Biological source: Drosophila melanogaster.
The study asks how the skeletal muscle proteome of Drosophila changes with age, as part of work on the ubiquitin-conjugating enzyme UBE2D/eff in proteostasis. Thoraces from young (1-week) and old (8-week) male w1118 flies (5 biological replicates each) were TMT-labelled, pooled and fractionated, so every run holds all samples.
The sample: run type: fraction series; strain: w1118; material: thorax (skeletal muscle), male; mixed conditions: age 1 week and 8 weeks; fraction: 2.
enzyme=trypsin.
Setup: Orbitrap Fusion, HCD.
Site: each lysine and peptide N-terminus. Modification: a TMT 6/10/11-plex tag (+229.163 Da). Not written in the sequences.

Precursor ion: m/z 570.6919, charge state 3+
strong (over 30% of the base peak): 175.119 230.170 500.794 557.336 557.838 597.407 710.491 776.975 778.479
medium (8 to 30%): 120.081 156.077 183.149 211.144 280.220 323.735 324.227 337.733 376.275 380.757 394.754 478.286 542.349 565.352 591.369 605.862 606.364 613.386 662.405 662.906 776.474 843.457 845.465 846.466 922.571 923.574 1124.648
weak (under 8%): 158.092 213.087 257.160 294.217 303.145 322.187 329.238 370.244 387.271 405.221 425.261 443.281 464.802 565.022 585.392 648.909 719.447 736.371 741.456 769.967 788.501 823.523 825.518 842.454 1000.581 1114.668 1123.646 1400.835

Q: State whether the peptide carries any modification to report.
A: None.

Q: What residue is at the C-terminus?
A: Arginine, symbol R.

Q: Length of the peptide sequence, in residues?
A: The peptide has 11 residues.

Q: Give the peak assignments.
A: 175.119 y1+ | 387.271 y3+ | 597.407 y5+ | 710.491 y6+ | 825.518 y7+ | 922.571 y8+ | 1123.646 y10+ | 294.217 b1++ | 337.733 b2++ | 788.501 b3+ | 394.754 b3++ | 443.281 b4++ | 1000.581 b5+ | 500.794 b5++ | 557.336 b6++ | 605.862 b7++ | 662.405 b8++ | 158.092 y1-NH3+ | 257.160 y2-NH3+ | 370.244 y3-NH3+ | 565.022 parent-NH3+++ | 183.149 internal-LP-CO | 211.144 internal-LP | 213.087 internal-PD | 324.227 internal-LPI | 230.170 tag ion | 557.838 b6++ isotope | 606.364 b7++ isotope | 923.574 y8+ isotope

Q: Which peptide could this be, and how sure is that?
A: KSNPDLPILVR - almost certain

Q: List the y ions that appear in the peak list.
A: y1, y3, y5, y6, y7, y8 and y10.

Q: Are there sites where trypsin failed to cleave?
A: 1, after K1.

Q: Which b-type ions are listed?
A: b1, b2, b3, b4, b5, b6, b7 and b8.

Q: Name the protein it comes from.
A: NADH dehydrogenase [ubiquinone] 1 alpha subcomplex subunit 2 (ND-B8, Q9VR00), residues 45 to 55.